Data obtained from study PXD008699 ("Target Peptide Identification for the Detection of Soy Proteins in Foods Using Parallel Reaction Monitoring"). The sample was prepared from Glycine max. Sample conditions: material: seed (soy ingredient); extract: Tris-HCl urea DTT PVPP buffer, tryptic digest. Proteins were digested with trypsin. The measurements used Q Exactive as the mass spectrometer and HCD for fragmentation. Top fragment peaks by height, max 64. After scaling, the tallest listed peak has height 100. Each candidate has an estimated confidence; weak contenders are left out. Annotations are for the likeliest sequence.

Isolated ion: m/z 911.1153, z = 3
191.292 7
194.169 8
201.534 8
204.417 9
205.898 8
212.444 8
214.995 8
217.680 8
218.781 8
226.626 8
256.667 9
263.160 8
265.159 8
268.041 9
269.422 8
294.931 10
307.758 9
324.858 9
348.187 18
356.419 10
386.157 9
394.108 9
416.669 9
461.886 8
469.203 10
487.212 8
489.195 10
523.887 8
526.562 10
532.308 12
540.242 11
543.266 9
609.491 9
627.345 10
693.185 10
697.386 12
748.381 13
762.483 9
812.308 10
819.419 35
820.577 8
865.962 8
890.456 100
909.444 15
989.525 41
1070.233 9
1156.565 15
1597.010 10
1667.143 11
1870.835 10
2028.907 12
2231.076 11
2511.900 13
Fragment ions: y3+ 348.187, b6-H2O+ 469.203, b6+ 487.212, y5+ 532.308, b7-H2O+ 540.242, y7+ 748.381, y8+ 819.419, y9+ 890.456, y10+ 989.525
Interpretation: GAGATEAPTLSGAAVSSDAQVAATDAINSK
Probability: 0.60
Precursor neutral mass: 2730.324 Da